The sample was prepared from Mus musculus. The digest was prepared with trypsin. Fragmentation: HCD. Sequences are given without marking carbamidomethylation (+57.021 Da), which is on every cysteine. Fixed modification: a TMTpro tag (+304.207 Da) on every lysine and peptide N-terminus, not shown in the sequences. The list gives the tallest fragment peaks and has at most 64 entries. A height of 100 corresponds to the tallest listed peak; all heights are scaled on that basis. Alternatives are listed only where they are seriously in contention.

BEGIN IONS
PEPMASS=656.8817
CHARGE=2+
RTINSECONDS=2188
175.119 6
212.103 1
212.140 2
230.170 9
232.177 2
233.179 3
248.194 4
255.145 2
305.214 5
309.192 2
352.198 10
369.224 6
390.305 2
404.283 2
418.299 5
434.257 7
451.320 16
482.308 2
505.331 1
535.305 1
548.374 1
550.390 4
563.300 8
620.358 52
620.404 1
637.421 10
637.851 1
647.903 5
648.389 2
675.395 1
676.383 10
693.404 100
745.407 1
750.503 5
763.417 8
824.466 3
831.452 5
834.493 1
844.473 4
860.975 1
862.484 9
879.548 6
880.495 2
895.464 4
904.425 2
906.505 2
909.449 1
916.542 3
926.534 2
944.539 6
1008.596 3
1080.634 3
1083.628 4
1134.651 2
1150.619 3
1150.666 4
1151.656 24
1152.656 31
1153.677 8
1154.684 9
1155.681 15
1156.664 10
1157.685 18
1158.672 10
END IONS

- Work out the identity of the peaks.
  175.119 -> y1 | 369.224 -> y3 | 482.308 -> y4 | 693.404 -> y6 | 895.464 -> y8 | 418.299 -> b1 | 505.331 -> b2 | 620.358 -> b3 | 831.452 -> b5 | 944.539 -> b6 | 255.145 -> y2-NH3 | 352.198 -> y3-NH3 | 676.383 -> y6-NH3 | 926.534 -> b6-H2O | 390.305 -> a1 | 916.542 -> a6 | 212.103 -> internal PN | 305.214 -> whole tag

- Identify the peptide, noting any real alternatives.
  {"ISDPNLPPR": 0.99}